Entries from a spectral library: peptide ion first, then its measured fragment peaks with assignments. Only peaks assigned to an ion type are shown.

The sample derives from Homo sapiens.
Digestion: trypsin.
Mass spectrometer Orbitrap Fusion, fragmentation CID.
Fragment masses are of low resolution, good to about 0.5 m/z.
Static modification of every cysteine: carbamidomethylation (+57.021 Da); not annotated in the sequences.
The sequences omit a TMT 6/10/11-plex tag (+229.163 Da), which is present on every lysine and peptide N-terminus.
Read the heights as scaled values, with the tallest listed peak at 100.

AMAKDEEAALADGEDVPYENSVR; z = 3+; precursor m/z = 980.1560
488.1	30	b5++
688.3	60	b9++
744.8	38	b10++
780.4	22	b11++
838.0	100	b12++
846.2	12	y7-H2O
864.2	46	y7
918.0	24	y17++
930.8	23	b14++
988.7	20	b15++
1038.3	22	b16++
1264.3	44	y11
1265.5	12	y11 iso1
1379.5	13	y12
1382.7	10	b22++
Chance of being right: 0.99

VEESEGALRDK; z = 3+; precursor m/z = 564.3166
324.4	9	y3++
358.2	12	y1-H2O
376.3	31	y1
445.0	100	y6++
458.3	14	b2
473.4	10	y2-H2O
491.3	22	y2
552.9	63	y8++
587.3	17	b3
601.0	15	b9++
617.6	18	y9++
658.3	19	b10++
674.2	17	b4
681.9	27	y10++
803.3	29	b5
931.3	11	b7
Chance of being right: 0.99

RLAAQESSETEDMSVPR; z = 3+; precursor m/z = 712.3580
272.2	7	y2
385.2	6	b5++
450.0	17	b6++
493.6	14	b7++
536.8	7	b8++
589.4	43	y5
590.5	21	y5 iso1
601.8	42	b9++
624.3	6	b4-NH3
643.0	12	b10-H2O++
652.1	13	b10++
704.1	25	y6
769.3	5	b5
774.3	100	b12++ or y14-H2O++
833.2	10	y7
834.4	5	y7 iso1
839.5	8	b13++
883.1	22	b14++
923.7	12	b15-H2O++ or b15-NH3++
932.4	7	b15++
934.2	18	y8
935.4	13	y8 iso1
1237.3	5	y11
Chance of being right: 0.99

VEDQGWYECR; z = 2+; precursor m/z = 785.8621
335.1	26	y2
458.3	17	b2
573.3	100	b3
701.3	11	b4
740.1	11	b5-H2O
758.2	17	b5
759.0	9	b5 iso1
777.0	43	prec-H2O++
870.3	12	y6
944.2	29	b6
981.2	29	y7-NH3
998.4	86	y7
1107.2	15	b7
1113.1	17	y8
1236.3	41	b8
1237.1	10	b8 iso1
1242.2	16	y9
1243.4	7	y9 iso1
1396.4	9	b9
Chance of being right: 0.99

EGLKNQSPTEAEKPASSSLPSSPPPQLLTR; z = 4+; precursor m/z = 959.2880
564.8	11	b6++
608.3	9	b7++
756.7	7	b15+++
772.0	9	b10++
824.3	13	y7
844.1	73	b18+++
871.8	10	b12++
881.7	100	b19+++
921.3	37	y8
922.2	13	y8 iso1
1192.4	34	y11
1193.4	31	y11 iso1
1265.5	9	b18++
1322.1	34	b19++
Chance of being right: 0.99